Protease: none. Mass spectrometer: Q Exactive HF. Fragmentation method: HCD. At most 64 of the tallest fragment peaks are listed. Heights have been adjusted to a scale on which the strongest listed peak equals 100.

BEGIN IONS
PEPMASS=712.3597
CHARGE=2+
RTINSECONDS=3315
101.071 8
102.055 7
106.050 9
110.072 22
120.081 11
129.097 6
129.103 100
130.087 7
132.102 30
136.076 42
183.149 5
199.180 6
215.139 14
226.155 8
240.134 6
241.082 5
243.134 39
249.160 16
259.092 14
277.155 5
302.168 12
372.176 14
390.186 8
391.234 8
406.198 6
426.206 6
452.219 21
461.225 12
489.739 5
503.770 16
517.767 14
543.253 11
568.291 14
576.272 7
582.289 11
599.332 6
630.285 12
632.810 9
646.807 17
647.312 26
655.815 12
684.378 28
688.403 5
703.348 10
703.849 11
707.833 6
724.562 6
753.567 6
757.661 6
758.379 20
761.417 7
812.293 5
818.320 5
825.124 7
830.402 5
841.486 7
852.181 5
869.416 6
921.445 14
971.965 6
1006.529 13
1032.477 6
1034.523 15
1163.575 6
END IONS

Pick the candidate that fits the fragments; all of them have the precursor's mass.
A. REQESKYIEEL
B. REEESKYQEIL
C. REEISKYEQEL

A - REQESKYIEEL. Number of matched b and y ions: 12 for A, 2 for B and 4 for C.

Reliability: 99%
Peak assignments: immonium Q 101.071, immonium E 102.055, y1 132.102, immonium Y 136.076, y2-H2O 243.134, y3-H2O 372.176, y3 390.186, internal-YIE 406.198, b7-H2O 2+ 452.219, b7 2+ 461.225, b8 2+ 517.767, b4 543.253, b9 2+ 582.289, b5 630.285, b10 2+ 646.807, b10 2+ isotope 647.312, parent-H2O 2+ 703.348, parent-NH3 2+ 703.849, b6 758.379, b7 921.445, a8 1006.529, b8 1034.523, b9 1163.575